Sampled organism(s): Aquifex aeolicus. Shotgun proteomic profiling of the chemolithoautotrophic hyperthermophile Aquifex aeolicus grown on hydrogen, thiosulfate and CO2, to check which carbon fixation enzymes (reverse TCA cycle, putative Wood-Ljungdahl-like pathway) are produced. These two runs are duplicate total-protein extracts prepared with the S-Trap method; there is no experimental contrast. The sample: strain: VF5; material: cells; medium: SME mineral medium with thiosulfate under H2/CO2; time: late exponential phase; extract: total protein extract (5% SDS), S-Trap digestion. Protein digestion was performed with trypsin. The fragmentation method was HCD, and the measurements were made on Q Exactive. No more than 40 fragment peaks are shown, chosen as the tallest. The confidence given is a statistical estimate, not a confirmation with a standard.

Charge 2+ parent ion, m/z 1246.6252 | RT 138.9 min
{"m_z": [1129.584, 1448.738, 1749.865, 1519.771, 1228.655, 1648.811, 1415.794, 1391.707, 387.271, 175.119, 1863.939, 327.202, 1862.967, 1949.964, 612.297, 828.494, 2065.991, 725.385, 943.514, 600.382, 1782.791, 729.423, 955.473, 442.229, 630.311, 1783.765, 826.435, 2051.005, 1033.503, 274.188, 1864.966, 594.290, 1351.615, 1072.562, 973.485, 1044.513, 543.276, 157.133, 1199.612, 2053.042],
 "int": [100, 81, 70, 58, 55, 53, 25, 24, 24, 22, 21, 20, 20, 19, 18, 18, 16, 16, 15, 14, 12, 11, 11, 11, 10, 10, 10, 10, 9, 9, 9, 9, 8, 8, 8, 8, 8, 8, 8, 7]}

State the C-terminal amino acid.
Arginine [R].

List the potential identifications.
AIADATSLTEAGYVGEDVENVLVR (firm)

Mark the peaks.
a2 at 157.133, y1 at 175.119, y2 at 274.188, internal-NVL at 327.202, y3 at 387.271, b5 at 442.229, b6 at 543.276, y5 at 600.382, b7-H2O at 612.297, b7 at 630.311, b8-H2O at 725.385, y6 at 729.423, b9-H2O at 826.435, y7 at 828.494, y8 at 943.514, b10-H2O at 955.473, b10 at 973.485, b11 at 1044.513, y9 at 1072.562, y10 at 1129.584, y11 at 1228.655, y12 at 1391.707, y13 at 1448.738, y14 at 1519.771, y15 at 1648.811, y16 at 1749.865, y17 at 1862.967, y18 at 1949.964, y19 at 2051.005